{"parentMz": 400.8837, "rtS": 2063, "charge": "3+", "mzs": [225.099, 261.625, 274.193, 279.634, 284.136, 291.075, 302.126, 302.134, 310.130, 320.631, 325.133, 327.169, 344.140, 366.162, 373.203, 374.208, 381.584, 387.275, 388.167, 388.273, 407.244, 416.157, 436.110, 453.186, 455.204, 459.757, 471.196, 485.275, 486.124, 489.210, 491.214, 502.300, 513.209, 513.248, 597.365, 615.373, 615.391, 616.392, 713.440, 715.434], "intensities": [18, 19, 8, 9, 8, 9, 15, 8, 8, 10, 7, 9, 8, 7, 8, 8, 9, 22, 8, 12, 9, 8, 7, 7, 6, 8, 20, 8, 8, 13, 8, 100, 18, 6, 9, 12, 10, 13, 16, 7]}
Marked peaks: y3 = 387.275, y8-18(2+) = 459.757, b4-18 = 471.196, y4-17 = 485.275, b4 = 489.210, y4 = 502.300, y5-18 = 597.365, y5 = 615.391
Candidate: TYHSPLDLVR - 90%
Modified residues: none
Theoretical neutral mass: 1199.6299 Da
Error: -0.5 ppm
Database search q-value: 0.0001
Species: Caulobacter vibrioides
Precursor neutral mass: 1199.629 Da
Order taken from the database: T1-S4, L8-R10

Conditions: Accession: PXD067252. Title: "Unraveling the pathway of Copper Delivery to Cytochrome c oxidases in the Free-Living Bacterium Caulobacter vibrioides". Sample origin: Caulobacter vibrioides NA1000. The digestion used trypsin. Acquisition instrument: timsTOF Pro.